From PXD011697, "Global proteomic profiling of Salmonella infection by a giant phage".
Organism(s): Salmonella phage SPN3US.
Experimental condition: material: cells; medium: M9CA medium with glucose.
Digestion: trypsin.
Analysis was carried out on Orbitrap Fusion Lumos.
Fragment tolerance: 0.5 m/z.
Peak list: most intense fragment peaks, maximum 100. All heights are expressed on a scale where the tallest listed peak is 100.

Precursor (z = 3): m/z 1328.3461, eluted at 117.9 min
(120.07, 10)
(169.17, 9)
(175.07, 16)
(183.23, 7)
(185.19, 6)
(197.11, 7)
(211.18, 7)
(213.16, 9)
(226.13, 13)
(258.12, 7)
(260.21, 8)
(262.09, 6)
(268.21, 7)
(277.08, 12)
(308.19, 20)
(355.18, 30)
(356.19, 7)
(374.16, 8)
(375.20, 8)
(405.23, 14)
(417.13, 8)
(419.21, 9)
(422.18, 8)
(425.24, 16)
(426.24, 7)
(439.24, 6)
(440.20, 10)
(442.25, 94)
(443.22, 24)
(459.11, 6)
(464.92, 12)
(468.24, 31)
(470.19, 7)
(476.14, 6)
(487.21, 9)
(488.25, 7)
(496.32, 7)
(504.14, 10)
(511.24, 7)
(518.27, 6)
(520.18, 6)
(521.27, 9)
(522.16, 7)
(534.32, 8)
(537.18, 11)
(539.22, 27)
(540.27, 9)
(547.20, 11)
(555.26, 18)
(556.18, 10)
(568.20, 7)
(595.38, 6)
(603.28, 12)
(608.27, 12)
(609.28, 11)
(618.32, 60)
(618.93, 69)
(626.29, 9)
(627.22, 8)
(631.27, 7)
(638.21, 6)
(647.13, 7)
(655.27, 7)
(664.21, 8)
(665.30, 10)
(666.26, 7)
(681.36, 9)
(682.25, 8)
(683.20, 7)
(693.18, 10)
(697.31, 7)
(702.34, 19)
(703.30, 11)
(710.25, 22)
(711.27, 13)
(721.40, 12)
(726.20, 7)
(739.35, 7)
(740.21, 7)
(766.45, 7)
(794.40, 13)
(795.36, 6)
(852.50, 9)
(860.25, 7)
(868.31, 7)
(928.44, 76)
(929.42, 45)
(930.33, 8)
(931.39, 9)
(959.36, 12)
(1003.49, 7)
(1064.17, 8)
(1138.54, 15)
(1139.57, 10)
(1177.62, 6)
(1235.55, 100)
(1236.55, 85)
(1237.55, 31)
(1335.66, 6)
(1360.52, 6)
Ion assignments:
y1 +R: 175.07
y4 +PGL: 442.25
y5 +L: 555.26
y6 +F: 702.34
y8 +PE: 928.44
y8²⁺: 464.92
y9²⁺ +L: 521.27
y10 +P: 1138.54
y11 +P: 1235.55
y11²⁺: 618.32
b4: 419.21
b5 +Q: 547.20
b6 +Y: 710.25
b8²⁺ +PQ: 468.24
b10 +EI: 1177.62
b12 +AS: 1335.66
y4-NH3: 425.24
b6-NH3: 693.18
a3: 262.09
imm. F: 120.07
y4 iso1: 443.22
y6 iso1: 703.30
b6 iso1: 711.27
y8 iso1: 929.42
y10 iso1: 1139.57
y11 iso1: 1236.55
Suggested sequence: AAFEQYPQEIASIIVEPVAGNM[Oxidation]NC[Carbamidomethyl]VPPLPEFLPGLR
How sure: highly likely, 90%
Mods: oxidation on M22 and carbamidomethylation on C24
Elemental formula: C181H280N44O53S2
Monoisotopic mass: 3982.0009 Da
Precursor error: +3.9 ppm
Cleavages seen: 14 of 35
Order not shown by the fragments: A1-E4, P7-Q8, E9-I10, A11-S12, I13-V25, P29-E30, P33-L35